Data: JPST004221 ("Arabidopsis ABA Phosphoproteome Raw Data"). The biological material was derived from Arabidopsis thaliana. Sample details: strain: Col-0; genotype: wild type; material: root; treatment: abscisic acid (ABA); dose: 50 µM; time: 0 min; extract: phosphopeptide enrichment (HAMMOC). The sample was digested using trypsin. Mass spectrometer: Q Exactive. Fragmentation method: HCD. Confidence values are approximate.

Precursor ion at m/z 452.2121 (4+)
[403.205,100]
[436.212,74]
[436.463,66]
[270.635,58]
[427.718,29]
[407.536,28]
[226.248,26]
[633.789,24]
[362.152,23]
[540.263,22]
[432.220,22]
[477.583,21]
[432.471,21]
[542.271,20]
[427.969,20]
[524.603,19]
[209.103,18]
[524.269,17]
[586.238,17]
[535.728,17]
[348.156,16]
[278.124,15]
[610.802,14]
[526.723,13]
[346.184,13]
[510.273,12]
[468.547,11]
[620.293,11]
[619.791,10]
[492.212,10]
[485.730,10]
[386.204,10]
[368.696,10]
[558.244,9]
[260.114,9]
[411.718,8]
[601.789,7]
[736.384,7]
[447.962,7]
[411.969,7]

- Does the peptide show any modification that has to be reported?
  Yes, the peptide bears phosphorylation on S3 and oxidation on M8.

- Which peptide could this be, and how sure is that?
  HAS[Phospho]PIHLM[Oxidation]SPVHGGGGR
Probability: 99%

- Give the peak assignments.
  209.103 is b2; 270.635 is y6^2+; 278.124 is b3-H3PO4; 346.184 is y4; 348.156 is int(LM[Oxidation]S); 362.152 is b6^2+; 368.696 is y8^2+; 403.205 is y5; 407.536 is y12^3+; 427.718 is parent-H3PO4^4+; 427.969 is parent-H3PO4^4+ iso1; 436.212 is parent-CH4SO^4+; 436.463 is parent-CH4SO^4+ iso1; 468.547 is b12^3+; 477.583 is y14^3+; 485.730 is y10^2+; 492.212 is b8^2+; 510.273 is y11-CH4SO^2+; 526.723 is b9-H2O^2+; 535.728 is b9^2+; 540.263 is y6; 542.271 is y11^2+; 558.244 is a5; 586.238 is b5; 601.789 is y12-H2O^2+; 610.802 is y12^2+; 633.789 is b11^2+; 736.384 is y8

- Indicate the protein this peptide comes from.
  RNA-binding (RRM/RBD/RNP motifs) family protein (MTE17.27, A0A1P8BF26), residues 139 to 155 (other genes whose proteins hold it: 4).